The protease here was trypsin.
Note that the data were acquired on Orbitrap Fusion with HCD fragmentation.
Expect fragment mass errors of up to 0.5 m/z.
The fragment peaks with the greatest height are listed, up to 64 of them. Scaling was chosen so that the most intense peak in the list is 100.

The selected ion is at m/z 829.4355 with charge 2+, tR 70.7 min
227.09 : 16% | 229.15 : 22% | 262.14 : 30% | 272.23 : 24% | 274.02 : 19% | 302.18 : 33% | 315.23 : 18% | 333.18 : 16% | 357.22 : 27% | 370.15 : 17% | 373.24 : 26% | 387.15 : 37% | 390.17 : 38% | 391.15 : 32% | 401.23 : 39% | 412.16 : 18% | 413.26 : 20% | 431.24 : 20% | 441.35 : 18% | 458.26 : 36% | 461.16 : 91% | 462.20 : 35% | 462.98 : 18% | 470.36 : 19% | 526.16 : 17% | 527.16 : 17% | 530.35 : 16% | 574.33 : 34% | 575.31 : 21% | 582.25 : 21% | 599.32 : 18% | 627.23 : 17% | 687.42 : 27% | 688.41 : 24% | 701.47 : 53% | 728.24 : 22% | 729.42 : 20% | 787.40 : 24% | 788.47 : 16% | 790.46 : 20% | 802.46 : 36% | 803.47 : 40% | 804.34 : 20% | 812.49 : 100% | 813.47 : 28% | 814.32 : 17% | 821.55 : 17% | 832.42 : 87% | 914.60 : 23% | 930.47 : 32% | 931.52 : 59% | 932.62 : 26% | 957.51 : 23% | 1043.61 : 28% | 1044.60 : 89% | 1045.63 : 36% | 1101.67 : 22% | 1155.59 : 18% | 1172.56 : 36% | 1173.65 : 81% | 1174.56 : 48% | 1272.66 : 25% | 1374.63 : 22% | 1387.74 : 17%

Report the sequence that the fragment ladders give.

The precursor has m/z 829.4355 and charge 2+, which gives a neutral mass of 1656.856 Da.

y ladder from the C-terminus, baseline water + proton = 19.018:
y2 262.14: +243.12 = maybe D + K/Q, or E + N, or G + W, or R + S; order not shown
y3 333.18: +71.04 = A
y4 390.17: +56.99 = G
y5 461.16: +70.99 = A
y6 574.33: +113.17 = L/I
y7 687.42: +113.09 = L/I
y8 802.46: +115.04 = D
y9 930.47: +128.01 = K/Q
y10 1043.61: +113.14 = L/I
y11 1172.56: +128.95 = E
Remaining mass between the last y ion and MH+: 485.30 = residues left unassigned

Reading from the N-terminal end, the b series starts at a proton (1.007):
b ion 272.23: +271.22 = maybe D + R; order not shown
b ion 387.15: +114.92 = D
b ion 728.24: +341.09 = residues left unassigned

b 387.15 plus y 1172.56 differs from the neutral mass plus two protons by 99.16 = V

Together the steps give [271.22 Da]DVEL(K/Q)DLLAGA[243.12 Da], with each open stretch written as its mass. L = Leu or Ile.

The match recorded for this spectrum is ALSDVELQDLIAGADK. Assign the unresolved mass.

- ALS: calculated 271.153, observed 271.22
- DK: calculated 243.122, observed 243.12
Its calculated mass is 1656.857 Da, and the precursor gives 1656.856.

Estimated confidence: 99%
Peak annotations:
m/z 262.14: y2
m/z 333.18: y3
m/z 390.17: y4
m/z 461.16: y5
m/z 574.33: y6
m/z 687.42: y7
m/z 802.46: y8
m/z 930.47: y9
m/z 1043.61: y10
m/z 1172.56: y11
m/z 272.23: b3
m/z 387.15: b4
m/z 728.24: b7
m/z 315.23: y3-H2O
m/z 373.24: y4-NH3
m/z 1155.59: y11-NH3
m/z 370.15: b4-NH3
m/z 458.26: a5
m/z 462.20: y5 13C